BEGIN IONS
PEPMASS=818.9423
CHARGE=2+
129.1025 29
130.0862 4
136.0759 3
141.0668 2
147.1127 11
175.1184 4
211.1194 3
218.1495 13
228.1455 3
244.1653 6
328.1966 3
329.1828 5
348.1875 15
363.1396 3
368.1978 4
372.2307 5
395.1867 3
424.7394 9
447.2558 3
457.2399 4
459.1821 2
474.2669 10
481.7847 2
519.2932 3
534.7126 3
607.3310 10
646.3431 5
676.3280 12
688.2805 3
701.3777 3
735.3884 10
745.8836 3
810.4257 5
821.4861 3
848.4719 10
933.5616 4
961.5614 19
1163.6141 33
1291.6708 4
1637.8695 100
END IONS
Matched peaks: 147.1127 y1; 218.1495 y2; 474.2669 y4; 676.3280 y6; 228.1455 b2; 607.3310 b5; 735.3884 b6; 848.4719 b7; 424.7394 b7^2; 961.5614 b8; 1163.6141 b10; 1291.6708 b11; 646.3431 b11^2; 745.8836 b13^2; 129.1025 y1-H2O; 130.0862 y1-NH3; 328.1966 y3-H2O; 329.1828 y3-NH3; 457.2399 y4-NH3; 211.1194 b2-NH3; 933.5616 a8; 810.4257 p-NH3^2; 459.1821 internal-SDQQ
Candidate: ARHEIQLISDQQAK
Confidence in the match: very high
PTMs: none | Calculated monoisotopic mass: 1635.8693 Da | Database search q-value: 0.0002 | Observed mass: 1635.870 Da | Residues the ladder does not order: A1-R2, H3-I5, S9-D10

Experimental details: The sample analysed here came from Nematostella vectensis. Digest: trypsin. Mass spectrometer: Q Exactive. Charge deconvolution was applied to those fragments whose charge was readable.